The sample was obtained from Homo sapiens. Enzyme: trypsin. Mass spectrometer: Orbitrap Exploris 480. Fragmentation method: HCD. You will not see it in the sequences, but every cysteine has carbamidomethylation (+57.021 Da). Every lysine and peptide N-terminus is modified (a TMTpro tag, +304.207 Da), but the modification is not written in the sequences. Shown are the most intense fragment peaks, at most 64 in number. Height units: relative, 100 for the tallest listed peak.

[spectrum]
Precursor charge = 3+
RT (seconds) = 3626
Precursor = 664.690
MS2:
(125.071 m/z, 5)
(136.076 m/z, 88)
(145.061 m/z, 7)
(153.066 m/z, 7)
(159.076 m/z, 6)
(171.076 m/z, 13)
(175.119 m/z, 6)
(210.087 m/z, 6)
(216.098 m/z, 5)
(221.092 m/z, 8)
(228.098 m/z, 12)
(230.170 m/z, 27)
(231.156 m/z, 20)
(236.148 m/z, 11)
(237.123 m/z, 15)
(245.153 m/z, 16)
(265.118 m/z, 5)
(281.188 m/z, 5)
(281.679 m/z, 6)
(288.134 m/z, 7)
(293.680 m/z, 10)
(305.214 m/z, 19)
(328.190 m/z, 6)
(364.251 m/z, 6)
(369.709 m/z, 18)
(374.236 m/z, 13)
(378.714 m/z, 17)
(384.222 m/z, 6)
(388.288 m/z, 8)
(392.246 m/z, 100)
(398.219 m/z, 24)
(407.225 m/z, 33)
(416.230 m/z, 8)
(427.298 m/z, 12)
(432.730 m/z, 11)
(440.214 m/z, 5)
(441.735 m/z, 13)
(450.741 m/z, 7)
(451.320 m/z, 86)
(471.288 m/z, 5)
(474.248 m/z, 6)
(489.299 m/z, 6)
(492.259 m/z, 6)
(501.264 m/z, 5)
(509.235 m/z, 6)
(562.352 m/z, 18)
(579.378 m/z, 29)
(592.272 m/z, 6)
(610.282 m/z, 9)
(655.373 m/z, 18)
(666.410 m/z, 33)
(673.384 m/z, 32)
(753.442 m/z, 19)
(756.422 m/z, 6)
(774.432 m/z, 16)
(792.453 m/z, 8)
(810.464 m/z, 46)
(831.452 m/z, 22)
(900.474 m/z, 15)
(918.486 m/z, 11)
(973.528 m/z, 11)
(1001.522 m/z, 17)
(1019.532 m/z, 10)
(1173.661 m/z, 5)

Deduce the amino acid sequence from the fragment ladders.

The neutral mass is 1991.048 Da for the 3+ precursor at m/z 664.690.

Here is the y series, read from the C-terminus and starting from water plus a proton (19.018):
y1 451.320: +432.302 = K(+304.21)
y2 579.378: +128.058 = Q
y3 666.410: +87.032 = S
y4 753.442: +87.032 = S
y5 810.464: +57.022 = G
y6 973.528: +163.064 = Y
Subtracting the last y ion from MH+: 1018.53 = an unresolved gap

The b ladder begins at 1.007 (a proton) and is read from the N-terminus:
b1 392.246: +391.239 = S with the terminal +304.21
b2 489.299: +97.053 = P
b4 673.384: +184.085 = a gap consistent with P + S
b5 774.432: +101.048 = T
b6 831.452: +57.020 = G
b7 918.486: +87.034 = S
b8 1019.532: +101.046 = T

Result: SP(184.085 Da)TGSTYGSSQK, incomplete where a mass is shown.

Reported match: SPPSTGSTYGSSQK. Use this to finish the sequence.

184.085 Da is PS, whose residues add up to 184.085.
Peptide mass: 1991.046 Da (calculated).

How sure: near certain, 99%
Interpreted peaks: immonium Y at 136.076 | internal GS at 145.061 | internal TG at 159.076 | internal SQ at 216.098 | internal YG at 221.092 | internal TY-CO at 237.123 | internal TY at 265.118 | y2-NH3²⁺ at 281.679 | intact tag at 305.214 | a1 at 364.251 | b1 at 392.246 | internal PPSTG at 440.214 | y1 at 451.320 | b2-H2O at 471.288 | b2 at 489.299 | y2-NH3 at 562.352 | y2 at 579.378 | b4-H2O at 655.373 | y3 at 666.410 | b4 at 673.384 | y4 at 753.442 | b5-H2O at 756.422 | b5 at 774.432 | y5-H2O at 792.453 | y5 at 810.464 | b6 at 831.452 | b7-H2O at 900.474 | b7 at 918.486 | y6 at 973.528 | b8-H2O at 1001.522 | b8 at 1019.532